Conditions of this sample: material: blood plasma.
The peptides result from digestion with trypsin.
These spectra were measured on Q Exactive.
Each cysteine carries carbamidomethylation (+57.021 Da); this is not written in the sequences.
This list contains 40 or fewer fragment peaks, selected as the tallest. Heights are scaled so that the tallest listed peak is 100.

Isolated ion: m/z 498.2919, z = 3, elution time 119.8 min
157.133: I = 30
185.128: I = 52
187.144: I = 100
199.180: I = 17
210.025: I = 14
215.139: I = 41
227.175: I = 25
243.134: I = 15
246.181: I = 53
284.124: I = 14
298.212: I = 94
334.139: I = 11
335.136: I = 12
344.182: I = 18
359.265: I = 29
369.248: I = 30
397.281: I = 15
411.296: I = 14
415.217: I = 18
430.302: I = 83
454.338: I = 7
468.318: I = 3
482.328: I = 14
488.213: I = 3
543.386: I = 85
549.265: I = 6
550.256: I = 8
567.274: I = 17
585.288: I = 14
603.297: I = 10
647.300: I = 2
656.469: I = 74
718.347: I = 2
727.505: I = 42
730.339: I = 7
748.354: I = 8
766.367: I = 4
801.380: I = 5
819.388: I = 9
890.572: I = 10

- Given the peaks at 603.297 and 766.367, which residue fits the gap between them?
  Gap of 163.070 observed, consistent with residue mass 163.063 for tyrosine (Y).

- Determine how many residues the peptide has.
  A total of 14 residues.

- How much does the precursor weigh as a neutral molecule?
  1491.854 Da, found by subtracting 1.00728 from the m/z and multiplying the difference by 3.

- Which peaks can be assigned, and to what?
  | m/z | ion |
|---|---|
| 187.144 | a2 |
| 298.212 | ALL internal |
| 543.386 | y5 |
| 430.302 | y4 |
| 656.469 | y6 |
| 246.181 | y2 |
| 185.128 | AL internal |
| 727.505 | y7 |
| 215.139 | b2 |
| 369.248 | ALLA internal |
| 157.133 | AL-CO internal |
| 359.265 | y3 |
| 227.175 | LL internal |
| 415.217 | b4 |
| 344.182 | b3 |
| 199.180 | LL-CO internal |
| 243.134 | LE internal |
| 397.281 | LALV internal |
| 411.296 | LLAL internal |
| 585.288 | b6-H2O |
| 890.572 | y8 |
| 603.297 | b6 |
| 819.388 | b8-H2O |
| 748.354 | b7-H2O |
| 766.367 | b7 |

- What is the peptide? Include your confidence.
  1. TLEATSYALLALVK (confident)

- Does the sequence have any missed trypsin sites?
  It has none.

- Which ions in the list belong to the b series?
  b2, b3, b4, b6 and b7.